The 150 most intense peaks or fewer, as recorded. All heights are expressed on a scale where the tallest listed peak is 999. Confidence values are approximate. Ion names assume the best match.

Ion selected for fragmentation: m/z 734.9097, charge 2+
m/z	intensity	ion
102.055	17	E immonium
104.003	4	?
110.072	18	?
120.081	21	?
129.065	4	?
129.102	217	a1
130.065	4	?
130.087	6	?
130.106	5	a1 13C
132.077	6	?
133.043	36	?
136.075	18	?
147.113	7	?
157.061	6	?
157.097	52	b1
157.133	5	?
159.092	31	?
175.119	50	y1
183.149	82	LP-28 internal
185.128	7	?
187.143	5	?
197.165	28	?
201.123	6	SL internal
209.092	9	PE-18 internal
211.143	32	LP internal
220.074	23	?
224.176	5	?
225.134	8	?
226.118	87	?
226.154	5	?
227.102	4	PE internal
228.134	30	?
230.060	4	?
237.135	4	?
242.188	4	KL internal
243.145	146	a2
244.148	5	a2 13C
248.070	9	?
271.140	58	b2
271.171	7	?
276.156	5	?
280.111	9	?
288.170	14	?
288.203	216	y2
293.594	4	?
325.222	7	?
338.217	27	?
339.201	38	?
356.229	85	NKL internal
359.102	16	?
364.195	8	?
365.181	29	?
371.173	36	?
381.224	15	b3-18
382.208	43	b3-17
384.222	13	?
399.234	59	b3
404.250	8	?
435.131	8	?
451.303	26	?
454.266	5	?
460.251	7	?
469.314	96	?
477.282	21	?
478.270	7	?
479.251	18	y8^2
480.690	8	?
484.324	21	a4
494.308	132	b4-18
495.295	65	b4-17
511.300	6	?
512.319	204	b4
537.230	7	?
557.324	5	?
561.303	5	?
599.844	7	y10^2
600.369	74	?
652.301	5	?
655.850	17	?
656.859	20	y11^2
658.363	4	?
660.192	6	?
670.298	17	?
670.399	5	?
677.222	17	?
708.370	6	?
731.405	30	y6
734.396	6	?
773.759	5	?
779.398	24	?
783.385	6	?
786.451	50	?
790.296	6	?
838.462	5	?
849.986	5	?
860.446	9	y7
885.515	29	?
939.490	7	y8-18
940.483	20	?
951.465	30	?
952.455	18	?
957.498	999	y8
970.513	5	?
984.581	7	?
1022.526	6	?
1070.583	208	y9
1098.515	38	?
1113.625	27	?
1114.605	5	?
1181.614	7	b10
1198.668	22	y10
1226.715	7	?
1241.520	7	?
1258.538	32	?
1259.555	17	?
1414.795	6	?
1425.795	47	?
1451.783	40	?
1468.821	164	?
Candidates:
- [Carbamyl]-INKLPESLQDIR (probable)
Chemical formula: C63H109N19O21
Precursor mass error: +0.2 ppm
Bond coverage: 8 of 11
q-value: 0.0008
Source protein: Vitellogenin (NEMVEDRAFT_v1g205229, A7S177)
Protein positions: 1302-1313
Taxon: Nematostella vectensis

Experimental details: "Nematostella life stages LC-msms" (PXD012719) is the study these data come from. Origin (species): Nematostella vectensis. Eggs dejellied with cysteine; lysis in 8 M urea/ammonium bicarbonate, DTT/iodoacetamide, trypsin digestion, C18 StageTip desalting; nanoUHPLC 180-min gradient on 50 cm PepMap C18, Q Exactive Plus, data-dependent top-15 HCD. The protease used was trypsin. Processing: isotope clusters collapsed and converted to charge 1; other peaks left as measured.